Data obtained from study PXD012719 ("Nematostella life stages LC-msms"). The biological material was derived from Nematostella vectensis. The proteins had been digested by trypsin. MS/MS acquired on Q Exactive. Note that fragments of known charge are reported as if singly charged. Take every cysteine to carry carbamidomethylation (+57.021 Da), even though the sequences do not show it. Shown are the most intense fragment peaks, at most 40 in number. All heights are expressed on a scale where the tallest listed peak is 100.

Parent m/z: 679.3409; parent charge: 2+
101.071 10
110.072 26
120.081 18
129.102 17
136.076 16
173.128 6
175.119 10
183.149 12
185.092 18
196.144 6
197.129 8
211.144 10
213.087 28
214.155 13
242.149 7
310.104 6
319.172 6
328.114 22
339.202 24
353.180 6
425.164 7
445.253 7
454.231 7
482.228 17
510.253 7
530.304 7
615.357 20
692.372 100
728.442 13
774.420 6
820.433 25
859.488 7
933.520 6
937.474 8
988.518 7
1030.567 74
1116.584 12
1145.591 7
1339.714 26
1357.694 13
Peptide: DPDPLQPIYGSR
P(correct): 0.99
Elemental formula: C60H92N16O20
Monoisotopic mass: 1356.6674 Da
Precursor mass error: -0.1 ppm
Intensity explained: 63%
Bonds covered: 7 of 11
From protein: Uncharacterized protein (NEMVEDRAFT_v1g246312, A7SN52)
Taxon: Nematostella vectensis
Order taken from the database: D1-P2, P7-Y9, G10-S11
Peak identities: 692.37 y6, 1030.57 y9, 213.09 b2, 820.43 y7, 339.20 int. PLQ, 328.11 b3, 185.09 a2, 136.08 imm(Y), 214.16 int. LQ-CO, 183.15 int. PL-CO, 175.12 y1, 101.07 imm(Q), 211.14 int. PL, 242.15 int. LQ, 425.16 b4, 454.23 int. DPLQ, 1145.59 y10, 310.10 b3-H2O, 933.52 y8, 319.17 y3